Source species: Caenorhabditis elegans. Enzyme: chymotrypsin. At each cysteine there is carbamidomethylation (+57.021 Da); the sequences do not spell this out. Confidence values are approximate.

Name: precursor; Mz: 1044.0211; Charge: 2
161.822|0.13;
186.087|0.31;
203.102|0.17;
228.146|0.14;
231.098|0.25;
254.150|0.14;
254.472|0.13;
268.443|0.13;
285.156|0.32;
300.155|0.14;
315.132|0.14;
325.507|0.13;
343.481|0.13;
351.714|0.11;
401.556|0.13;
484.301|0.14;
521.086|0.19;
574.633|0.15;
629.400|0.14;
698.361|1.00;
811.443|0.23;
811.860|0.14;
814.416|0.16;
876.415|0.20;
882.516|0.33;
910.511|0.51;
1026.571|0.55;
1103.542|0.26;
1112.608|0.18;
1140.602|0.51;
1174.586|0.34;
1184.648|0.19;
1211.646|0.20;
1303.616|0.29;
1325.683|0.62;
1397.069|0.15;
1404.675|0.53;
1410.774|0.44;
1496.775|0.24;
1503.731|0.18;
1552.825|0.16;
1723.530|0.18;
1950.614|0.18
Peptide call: ARNAVADLVTEANLGGQGETT
Estimated probability: 90%
Calculated monoisotopic mass: 2086.0291 Da
Precursor error: -0.7 ppm
Precursor neutral mass: 2086.028 Da
Peptide ends: one end was not made by the enzyme
Assigned peaks: y2-H2O at 203.102, b2 at 228.146, internal NAV at 285.156, internal ADL at 300.155, internal EAN at 315.132, b7 at 698.361, b8 at 811.443, y9 at 876.415, a9 at 882.516, b9 at 910.511, a11 at 1112.608, b11 at 1140.602, b12 at 1211.646, b13 at 1325.683, b16 at 1552.825